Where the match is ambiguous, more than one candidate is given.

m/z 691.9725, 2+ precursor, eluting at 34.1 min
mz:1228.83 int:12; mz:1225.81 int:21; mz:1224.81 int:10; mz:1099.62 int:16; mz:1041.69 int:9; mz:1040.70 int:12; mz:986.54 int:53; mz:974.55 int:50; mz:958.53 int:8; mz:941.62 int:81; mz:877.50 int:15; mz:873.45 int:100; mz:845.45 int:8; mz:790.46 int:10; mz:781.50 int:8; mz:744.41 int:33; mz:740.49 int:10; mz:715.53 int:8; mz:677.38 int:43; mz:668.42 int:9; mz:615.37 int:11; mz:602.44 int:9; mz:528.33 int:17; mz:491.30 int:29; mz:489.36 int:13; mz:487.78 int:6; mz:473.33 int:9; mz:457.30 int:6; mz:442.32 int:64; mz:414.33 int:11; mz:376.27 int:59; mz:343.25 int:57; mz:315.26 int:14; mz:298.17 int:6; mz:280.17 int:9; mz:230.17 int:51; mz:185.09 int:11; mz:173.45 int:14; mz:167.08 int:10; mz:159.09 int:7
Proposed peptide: (tmt)-LVPELLLK(tmt) 99%
Formula: C61[13C]8H121N11[15N]2O15 | Intensity explained: 43% | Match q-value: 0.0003 | Observed mass: 1381.930 Da | Residues the ladder does not order: P3-E4
Peak assignments: 376.27 (y1) | 489.36 (y2) | 602.44 (y3) | 715.53 (y4) | 941.62 (y6) | 1040.70 (y7) | 343.25 (b1) | 442.32 (b2) | 668.42 (b4) | 781.50 (b5) | 315.26 (a1) | 414.33 (a2) | 230.17 (cleaved tag)

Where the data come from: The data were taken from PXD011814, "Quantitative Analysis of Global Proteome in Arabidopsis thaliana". The sample derives from Arabidopsis thaliana. Sample conditions: material: seedling. Peptides were produced with trypsin as the protease. Fragmentation by HCD; spectra measured on Q Exactive.